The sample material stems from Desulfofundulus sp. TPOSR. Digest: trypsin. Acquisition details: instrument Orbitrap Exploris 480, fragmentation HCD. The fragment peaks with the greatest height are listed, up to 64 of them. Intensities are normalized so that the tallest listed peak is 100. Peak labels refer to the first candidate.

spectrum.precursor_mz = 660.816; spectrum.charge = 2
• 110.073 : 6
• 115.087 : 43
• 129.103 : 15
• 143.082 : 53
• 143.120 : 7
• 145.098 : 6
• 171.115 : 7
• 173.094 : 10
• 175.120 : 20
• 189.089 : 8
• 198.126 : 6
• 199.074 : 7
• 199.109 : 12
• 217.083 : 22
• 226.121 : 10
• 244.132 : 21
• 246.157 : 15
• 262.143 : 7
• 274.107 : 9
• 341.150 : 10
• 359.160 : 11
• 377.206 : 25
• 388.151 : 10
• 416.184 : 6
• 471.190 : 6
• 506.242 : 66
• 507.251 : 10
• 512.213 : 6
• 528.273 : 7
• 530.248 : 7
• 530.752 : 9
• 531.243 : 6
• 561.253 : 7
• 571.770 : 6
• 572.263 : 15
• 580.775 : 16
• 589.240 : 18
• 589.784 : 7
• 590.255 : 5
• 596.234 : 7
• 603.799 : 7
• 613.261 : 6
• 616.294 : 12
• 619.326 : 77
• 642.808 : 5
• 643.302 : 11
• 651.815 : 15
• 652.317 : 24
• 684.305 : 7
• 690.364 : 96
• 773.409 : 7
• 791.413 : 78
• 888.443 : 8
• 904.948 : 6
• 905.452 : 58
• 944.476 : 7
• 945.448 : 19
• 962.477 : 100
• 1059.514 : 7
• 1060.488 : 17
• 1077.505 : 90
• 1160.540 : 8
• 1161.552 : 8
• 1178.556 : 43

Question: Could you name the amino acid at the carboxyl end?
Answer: Arginine (R).

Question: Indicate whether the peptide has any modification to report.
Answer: No, none to report.

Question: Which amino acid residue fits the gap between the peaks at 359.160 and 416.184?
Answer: The residue matching the gap of 57.024 is glycine (G), residue mass 57.021.

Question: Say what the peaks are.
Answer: 175.120 = y1 +R, 246.157 = y2 +A, 506.242 = y4 +EM, 619.326 = y5 +I, 690.364 = y6 +A, 791.413 = y7 +T, 905.452 = y8 +N, 962.477 = y9 +G, 1077.505 = y10 +D, 1178.556 = y11 +T, 589.784 = y11 2+, 143.082 = b2 +AA, 244.132 = b3 +T, 359.160 = b4 +D, 416.184 = b5 +G, 773.409 = y7-H2O, 944.476 = y9-H2O, 945.448 = y9-NH3, 1060.488 = y10-NH3, 530.248 = y10-H2O 2+, 1160.540 = y11-H2O, 580.775 = y11-H2O 2+, 616.294 = y12-H2O 2+, 226.121 = b3-H2O, 341.150 = b4-H2O, 512.213 = b6-H2O, 613.261 = b7-H2O, 684.305 = b8-H2O, 115.087 = a2, 651.815 = p-H2O 2+, 145.098 = AT-CO internal, 173.094 = AT internal, 189.089 = TD-CO internal, 199.074 = TD-H2O internal, 217.083 = TD internal, 274.107 = TDG internal, 388.151 = TDGN internal, 530.752 = y10-H2O 2+ 13C, 1161.552 = y11-H2O 13C

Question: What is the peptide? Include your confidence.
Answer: AATDGNTAIEMAR - near certain

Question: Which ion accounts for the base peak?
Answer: At m/z 962.477 the ion is y9, which denotes the last 9 residues (GNTAIEMAR), charge 1+.

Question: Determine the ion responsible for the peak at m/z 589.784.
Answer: The annotation at m/z 589.784 is y11 2+, which stands for the last 11 residues (TDGNTAIEMAR), charge 2+.